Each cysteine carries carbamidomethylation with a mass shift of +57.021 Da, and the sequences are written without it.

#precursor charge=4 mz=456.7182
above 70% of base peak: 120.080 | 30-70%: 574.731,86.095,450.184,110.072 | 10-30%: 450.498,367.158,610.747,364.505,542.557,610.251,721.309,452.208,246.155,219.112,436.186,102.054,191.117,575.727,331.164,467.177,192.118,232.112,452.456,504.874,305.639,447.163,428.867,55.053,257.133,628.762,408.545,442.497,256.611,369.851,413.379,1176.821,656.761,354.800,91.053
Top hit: no reliable match

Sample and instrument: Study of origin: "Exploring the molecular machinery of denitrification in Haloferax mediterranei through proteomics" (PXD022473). organism=Haloferax mediterranei ATCC 33500. The sample: strain: R-4 (ATCC 33500); material: membrane fraction (detergent micelles); genotype: wild type; treatment: anaerobic with 50 mM nitrate (denitrifying); time: 6 days anaerobic incubation; medium: 20% salt water with 0.5% yeast extract; extract: Triton X-100 solubilised membrane proteins; method: reversed-phase peptide LC, positive ESI QTOF, Auto MS/MS. Proteins were proteolysed with trypsin. Dissociation method: CID.